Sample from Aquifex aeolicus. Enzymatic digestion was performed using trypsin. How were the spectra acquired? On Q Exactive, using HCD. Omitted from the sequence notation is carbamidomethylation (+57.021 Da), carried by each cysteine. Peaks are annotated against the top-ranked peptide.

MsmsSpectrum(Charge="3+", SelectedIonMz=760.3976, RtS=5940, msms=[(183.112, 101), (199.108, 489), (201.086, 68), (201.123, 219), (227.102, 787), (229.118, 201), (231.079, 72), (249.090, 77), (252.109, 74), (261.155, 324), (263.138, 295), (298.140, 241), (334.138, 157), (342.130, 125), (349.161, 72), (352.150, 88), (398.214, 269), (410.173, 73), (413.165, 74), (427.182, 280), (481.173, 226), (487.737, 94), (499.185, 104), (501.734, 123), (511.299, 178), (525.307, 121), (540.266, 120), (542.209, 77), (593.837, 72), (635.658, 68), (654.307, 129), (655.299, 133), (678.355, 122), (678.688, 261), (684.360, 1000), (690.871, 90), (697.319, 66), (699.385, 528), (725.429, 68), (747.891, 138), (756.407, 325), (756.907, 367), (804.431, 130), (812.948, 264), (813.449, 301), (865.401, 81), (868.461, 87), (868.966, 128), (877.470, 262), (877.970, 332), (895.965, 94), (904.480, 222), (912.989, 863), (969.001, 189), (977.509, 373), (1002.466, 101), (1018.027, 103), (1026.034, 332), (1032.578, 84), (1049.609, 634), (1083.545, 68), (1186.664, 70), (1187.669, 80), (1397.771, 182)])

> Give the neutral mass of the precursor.
The expression (m/z − 1.00728) × 3 evaluates to 2278.171 Da.

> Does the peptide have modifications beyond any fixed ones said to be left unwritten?
None.

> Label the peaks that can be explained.
261.155 y2 +NK; 398.214 y3 +H; 511.299 y4 +L; 725.429 y6 +TI; 1049.609 y9 +PNL; 525.307 y9^2; 1186.664 y10 +H; 593.837 y10^2; 1397.771 y12 +PN; 699.385 y12^2; 756.407 y13^2 +N; 812.948 y14^2 +I; 877.470 y15^2 +E; 912.989 y16^2 +A; 977.509 y17^2 +E; 1026.034 y18^2 +P; 684.360 y18^3; 1083.545 y19^2 +D; 229.118 b2 +ID; 655.299 b6; 1032.578 y9-17; 690.871 y12-17^2; 747.891 y13-17^2; 804.431 y14-17^2; 868.461 y15-18^2; 904.480 y16-17^2; 969.001 y17-17^2; 201.123 a2; 199.108 int PE-28; 201.086 int EA; 227.102 int PE; 252.109 int NH; 298.140 int PEA; 342.130 int DPE; 349.161 int PNH; 413.165 int DPEA; 427.182 int PEAE; 540.266 int PEAEI; 654.307 int PEAEIN; 756.907 y13^2 13C; 813.449 y14^2 13C; 868.966 y15-18^2 13C; 877.970 y15^2 13C; 1187.669 y10 13C

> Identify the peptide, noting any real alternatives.
IDPEAEINPNHPNLTILHNK
How sure: firm, 99%